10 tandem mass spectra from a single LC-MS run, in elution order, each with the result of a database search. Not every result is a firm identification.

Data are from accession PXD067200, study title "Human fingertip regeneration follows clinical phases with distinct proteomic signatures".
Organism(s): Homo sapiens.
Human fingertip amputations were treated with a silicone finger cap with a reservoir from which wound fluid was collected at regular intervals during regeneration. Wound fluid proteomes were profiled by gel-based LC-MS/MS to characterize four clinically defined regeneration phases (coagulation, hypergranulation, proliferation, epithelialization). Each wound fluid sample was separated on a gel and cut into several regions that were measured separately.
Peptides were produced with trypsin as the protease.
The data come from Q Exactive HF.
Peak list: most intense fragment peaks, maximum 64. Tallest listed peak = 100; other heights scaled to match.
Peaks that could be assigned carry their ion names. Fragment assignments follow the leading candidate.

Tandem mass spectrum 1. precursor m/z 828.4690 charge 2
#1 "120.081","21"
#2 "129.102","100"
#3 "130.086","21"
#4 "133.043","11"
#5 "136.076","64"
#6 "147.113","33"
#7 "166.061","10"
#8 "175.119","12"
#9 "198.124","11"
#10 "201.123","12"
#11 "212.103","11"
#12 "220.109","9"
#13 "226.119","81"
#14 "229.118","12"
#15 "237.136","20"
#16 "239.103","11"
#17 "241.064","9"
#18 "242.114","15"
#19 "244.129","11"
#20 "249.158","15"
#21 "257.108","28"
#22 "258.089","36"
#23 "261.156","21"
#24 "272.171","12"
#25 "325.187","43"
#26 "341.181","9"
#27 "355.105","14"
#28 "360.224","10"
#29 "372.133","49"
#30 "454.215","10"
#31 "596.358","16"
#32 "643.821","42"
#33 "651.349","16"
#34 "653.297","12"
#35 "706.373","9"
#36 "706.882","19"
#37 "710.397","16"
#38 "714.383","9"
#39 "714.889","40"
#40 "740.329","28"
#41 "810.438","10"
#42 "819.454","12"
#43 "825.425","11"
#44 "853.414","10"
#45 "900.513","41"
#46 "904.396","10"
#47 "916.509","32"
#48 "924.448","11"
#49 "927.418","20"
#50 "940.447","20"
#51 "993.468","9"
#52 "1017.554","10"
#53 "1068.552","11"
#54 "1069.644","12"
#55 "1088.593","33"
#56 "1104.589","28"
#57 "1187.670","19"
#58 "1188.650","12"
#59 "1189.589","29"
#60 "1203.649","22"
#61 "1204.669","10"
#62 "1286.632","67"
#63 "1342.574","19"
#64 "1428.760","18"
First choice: not identified

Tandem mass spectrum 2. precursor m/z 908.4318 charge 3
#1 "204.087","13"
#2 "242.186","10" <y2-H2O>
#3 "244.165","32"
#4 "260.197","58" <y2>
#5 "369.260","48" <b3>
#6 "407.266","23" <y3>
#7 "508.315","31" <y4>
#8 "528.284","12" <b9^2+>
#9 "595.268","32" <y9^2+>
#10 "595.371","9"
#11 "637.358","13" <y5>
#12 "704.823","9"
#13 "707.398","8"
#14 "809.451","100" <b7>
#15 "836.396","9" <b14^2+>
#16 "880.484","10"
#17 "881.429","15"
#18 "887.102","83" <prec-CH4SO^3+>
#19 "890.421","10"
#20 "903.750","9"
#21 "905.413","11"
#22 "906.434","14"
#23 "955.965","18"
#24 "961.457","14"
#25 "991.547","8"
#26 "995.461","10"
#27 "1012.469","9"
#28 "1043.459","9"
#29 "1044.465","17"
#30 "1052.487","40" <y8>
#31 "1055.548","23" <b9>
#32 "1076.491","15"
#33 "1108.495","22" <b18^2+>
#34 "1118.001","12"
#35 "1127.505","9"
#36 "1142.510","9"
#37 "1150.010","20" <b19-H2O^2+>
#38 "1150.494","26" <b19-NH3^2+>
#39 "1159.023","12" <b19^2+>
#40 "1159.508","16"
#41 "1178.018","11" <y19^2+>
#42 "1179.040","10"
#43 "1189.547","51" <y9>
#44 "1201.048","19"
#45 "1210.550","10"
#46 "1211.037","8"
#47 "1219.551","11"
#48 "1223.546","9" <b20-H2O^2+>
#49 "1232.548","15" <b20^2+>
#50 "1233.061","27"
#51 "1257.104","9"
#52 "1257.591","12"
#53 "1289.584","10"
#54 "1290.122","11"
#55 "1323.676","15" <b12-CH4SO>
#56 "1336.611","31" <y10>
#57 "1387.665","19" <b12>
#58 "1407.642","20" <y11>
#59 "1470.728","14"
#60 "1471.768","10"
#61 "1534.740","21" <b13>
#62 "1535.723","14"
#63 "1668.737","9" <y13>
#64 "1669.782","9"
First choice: LVRPEVDVM[Oxidation]C[Carbamidomethyl]TAFHD[Carbamidomethyl]NEETFLK
Confidence: very low, 15%
Other candidates: LVRPEVDVM[Oxidation]C[Carbamidomethyl]TAFHDNE[Carbamidomethyl]ETFLK (very low, 15%); other (medium, 70%)
The doubt is over which residue is modified.

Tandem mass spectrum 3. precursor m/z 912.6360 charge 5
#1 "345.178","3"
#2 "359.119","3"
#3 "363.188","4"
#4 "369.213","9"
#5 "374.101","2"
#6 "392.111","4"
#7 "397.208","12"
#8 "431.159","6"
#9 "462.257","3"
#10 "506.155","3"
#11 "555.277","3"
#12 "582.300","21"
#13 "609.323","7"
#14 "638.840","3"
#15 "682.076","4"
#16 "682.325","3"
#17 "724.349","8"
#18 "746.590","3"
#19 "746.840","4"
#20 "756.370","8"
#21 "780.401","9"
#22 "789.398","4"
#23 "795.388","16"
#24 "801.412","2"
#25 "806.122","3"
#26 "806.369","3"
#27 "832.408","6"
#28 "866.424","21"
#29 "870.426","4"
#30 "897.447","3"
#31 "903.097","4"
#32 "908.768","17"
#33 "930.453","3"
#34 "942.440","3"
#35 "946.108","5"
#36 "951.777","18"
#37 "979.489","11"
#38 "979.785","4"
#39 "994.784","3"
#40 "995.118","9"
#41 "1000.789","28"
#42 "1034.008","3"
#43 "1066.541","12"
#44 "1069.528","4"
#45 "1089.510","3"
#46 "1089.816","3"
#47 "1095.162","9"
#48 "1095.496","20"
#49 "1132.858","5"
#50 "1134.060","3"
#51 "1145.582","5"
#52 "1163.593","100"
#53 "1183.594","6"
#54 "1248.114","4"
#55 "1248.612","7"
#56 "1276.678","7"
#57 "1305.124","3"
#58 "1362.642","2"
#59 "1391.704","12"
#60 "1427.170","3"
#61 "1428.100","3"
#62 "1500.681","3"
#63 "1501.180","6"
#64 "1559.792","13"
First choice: unidentified

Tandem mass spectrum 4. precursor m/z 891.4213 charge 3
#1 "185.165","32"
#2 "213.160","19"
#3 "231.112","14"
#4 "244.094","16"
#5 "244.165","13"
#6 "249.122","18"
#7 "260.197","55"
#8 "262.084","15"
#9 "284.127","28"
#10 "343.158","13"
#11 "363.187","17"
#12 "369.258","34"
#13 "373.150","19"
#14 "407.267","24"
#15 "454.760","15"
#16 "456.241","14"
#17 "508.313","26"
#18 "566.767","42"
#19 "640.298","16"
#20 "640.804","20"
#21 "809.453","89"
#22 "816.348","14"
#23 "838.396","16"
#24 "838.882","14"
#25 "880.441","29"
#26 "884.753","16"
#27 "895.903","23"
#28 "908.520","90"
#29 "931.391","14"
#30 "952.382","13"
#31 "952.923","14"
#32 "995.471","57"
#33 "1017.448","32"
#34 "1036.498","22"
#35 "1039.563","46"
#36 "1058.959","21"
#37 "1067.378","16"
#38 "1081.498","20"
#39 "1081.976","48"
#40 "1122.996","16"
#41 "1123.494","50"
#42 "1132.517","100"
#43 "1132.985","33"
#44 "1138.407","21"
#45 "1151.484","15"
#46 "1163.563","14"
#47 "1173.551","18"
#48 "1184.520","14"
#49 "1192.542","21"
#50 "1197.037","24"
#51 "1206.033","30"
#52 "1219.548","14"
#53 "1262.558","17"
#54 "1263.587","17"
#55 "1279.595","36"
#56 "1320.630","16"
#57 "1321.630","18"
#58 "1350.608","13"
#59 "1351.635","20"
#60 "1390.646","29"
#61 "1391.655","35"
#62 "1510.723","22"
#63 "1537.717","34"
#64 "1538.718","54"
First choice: none found

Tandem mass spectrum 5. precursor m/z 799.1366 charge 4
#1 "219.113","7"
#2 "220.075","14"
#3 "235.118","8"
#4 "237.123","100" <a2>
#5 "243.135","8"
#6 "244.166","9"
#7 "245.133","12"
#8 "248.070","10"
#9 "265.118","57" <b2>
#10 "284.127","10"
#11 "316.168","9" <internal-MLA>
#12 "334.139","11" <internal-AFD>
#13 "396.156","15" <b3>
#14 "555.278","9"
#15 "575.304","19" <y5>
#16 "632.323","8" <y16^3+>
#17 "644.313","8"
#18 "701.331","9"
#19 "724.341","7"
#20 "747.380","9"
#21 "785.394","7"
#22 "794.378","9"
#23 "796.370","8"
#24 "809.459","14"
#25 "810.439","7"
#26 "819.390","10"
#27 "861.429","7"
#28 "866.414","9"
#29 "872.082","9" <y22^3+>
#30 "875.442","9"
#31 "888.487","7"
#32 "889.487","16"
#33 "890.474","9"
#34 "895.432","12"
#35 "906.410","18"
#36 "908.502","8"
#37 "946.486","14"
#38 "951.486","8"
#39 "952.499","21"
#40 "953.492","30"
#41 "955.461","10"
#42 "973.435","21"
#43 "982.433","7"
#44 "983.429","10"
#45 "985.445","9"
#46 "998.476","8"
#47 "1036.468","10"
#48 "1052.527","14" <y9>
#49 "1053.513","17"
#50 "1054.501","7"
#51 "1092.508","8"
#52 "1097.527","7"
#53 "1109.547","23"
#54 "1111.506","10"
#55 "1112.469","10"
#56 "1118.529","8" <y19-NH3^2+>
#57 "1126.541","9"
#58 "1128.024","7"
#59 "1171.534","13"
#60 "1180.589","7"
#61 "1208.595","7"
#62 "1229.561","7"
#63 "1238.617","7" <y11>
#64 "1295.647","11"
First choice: TYMLAFDVNDEK[Carboxymethyl]NWGLSVYADKPETTK
Confidence: very low, 30%
Other candidates: other (medium, 70%)

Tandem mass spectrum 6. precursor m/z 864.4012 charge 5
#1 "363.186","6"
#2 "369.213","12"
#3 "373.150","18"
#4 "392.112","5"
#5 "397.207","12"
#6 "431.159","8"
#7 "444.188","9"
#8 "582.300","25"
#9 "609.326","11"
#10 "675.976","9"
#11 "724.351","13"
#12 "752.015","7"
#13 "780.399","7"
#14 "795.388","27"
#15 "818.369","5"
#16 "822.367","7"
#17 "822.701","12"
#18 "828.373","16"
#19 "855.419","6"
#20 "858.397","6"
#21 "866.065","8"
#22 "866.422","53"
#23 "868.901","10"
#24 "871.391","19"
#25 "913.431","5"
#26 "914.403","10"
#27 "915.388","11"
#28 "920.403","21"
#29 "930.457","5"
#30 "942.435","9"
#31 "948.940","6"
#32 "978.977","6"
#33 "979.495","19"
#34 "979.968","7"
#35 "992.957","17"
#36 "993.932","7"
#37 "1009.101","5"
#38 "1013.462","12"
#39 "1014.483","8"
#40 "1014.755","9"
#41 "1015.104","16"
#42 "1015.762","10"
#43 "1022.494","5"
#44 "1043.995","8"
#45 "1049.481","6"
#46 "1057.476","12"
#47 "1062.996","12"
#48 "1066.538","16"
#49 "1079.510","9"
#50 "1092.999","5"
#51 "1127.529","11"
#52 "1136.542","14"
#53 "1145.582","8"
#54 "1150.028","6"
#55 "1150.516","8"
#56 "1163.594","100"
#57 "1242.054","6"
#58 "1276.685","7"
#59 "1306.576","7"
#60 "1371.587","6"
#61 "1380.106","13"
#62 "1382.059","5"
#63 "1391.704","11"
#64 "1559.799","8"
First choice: no confident match

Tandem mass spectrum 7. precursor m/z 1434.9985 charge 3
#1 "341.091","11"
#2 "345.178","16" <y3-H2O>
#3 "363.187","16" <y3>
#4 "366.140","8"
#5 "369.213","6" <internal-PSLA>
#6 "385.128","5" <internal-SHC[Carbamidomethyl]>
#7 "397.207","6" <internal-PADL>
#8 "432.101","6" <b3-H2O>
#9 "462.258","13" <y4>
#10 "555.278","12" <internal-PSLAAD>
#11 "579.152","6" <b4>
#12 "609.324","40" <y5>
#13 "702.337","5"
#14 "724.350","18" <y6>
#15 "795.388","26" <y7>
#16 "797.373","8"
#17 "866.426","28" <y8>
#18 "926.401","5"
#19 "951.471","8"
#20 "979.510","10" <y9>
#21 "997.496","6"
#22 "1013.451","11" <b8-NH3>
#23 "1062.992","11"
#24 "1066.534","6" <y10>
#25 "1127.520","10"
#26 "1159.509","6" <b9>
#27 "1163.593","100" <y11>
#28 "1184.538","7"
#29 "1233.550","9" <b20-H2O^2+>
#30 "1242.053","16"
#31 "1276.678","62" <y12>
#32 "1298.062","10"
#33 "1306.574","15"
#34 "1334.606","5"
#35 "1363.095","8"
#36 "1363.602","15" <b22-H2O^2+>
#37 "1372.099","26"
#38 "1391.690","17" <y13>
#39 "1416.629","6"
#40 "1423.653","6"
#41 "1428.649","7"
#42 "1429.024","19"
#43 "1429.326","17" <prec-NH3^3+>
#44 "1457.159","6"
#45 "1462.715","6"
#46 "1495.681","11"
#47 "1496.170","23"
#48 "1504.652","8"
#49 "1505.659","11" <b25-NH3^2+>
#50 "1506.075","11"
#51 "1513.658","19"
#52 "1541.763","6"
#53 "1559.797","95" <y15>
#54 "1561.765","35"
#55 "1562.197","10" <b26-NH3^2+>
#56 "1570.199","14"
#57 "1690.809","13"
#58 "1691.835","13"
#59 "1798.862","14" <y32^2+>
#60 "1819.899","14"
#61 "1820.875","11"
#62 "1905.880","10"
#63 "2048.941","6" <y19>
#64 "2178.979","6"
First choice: EC[Carbamidomethyl]C[Carbamidomethyl]EKPLLEK[Trimethyl]SHC[Carbamidomethyl]IAEVENDEMPADLPSLAADFVESK
Confidence: medium, 75%
Other candidates: other (very low, 25%)

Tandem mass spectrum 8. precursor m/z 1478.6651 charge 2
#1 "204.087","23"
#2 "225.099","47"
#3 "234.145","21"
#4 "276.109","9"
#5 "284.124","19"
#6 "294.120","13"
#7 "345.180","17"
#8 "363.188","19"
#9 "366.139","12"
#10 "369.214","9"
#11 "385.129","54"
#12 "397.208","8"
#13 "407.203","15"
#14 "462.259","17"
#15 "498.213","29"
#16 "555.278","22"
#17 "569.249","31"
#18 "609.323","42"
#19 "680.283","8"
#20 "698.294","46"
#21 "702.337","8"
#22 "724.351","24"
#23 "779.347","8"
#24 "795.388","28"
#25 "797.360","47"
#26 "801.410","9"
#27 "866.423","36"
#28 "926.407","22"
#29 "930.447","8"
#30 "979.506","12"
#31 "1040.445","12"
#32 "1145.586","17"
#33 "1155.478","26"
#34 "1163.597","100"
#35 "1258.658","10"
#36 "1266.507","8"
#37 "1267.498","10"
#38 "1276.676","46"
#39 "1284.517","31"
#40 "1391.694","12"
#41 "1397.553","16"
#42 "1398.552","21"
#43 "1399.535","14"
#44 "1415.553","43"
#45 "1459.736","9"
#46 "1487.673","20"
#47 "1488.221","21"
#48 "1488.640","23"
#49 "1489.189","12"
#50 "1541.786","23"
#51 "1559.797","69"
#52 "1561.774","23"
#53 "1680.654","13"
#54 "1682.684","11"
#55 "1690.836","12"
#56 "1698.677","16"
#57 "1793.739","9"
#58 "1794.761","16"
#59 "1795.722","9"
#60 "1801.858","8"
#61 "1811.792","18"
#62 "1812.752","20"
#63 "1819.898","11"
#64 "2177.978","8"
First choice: unknown

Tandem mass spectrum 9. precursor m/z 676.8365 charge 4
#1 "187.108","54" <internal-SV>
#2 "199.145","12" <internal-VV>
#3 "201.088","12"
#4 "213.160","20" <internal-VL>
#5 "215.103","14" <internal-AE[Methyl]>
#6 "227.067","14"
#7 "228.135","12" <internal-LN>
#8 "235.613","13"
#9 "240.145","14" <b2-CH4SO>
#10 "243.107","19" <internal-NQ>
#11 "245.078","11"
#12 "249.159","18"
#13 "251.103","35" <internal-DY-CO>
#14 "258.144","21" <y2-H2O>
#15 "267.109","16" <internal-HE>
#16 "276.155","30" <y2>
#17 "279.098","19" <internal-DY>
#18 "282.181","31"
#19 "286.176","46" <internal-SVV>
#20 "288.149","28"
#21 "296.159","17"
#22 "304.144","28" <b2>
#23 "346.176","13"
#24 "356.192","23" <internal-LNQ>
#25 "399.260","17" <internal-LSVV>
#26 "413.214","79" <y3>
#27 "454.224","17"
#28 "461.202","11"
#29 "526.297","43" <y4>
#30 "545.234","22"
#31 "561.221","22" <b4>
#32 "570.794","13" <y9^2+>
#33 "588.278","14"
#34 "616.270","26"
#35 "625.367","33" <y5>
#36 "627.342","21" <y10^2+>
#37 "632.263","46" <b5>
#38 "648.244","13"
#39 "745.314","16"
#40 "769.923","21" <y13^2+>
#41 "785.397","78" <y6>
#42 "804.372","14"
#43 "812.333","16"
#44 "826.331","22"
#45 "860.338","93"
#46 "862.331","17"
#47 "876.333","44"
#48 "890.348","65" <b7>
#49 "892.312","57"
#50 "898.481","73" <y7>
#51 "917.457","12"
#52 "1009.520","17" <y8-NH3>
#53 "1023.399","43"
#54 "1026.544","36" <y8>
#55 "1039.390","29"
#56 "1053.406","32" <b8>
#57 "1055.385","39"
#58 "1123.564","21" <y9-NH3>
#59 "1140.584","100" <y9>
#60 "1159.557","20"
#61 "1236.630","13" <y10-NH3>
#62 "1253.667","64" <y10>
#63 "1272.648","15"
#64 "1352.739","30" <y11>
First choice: RM[Oxidation]PC[Carbamidomethyl]AE[Methyl]DYLSVVLNQLC[Carbamidomethyl]VLHEK
Confidence: medium, 65%
Other candidates: RM[Oxidation]PC[Carbamidomethyl]AED[Methyl]YLSVVLNQLC[Carbamidomethyl]VLHEK (very low, 20%); other (very low, 15%)
The doubt is over which residue is modified.

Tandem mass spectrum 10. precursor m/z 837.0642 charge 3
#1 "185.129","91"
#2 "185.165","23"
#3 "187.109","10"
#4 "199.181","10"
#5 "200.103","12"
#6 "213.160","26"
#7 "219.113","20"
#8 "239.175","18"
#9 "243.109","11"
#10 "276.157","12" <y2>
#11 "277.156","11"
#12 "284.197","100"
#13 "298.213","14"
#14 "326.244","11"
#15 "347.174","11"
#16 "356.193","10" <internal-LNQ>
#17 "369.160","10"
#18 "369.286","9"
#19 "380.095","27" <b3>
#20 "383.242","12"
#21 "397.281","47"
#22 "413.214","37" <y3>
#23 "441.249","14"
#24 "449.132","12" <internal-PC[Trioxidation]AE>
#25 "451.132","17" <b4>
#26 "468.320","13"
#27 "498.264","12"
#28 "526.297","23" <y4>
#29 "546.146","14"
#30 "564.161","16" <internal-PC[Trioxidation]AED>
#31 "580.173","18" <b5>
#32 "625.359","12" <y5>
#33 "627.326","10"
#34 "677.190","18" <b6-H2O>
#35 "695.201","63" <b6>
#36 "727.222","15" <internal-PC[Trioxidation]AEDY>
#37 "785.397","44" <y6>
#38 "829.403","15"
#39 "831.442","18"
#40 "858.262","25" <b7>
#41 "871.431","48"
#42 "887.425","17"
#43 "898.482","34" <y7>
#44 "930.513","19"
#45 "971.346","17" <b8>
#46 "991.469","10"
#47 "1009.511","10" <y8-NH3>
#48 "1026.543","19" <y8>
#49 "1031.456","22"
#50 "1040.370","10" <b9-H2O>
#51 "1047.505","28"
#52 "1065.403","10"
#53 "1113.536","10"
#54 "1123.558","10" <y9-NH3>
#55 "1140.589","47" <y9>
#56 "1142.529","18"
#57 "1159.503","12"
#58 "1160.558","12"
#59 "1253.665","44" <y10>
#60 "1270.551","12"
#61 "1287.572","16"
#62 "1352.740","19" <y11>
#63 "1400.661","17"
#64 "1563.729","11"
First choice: MPC[Trioxidation]AEDYLSVVLNQLC[Carbamidomethyl]VLHEK
Confidence: medium, 75%
Other candidates: other (very low, 25%)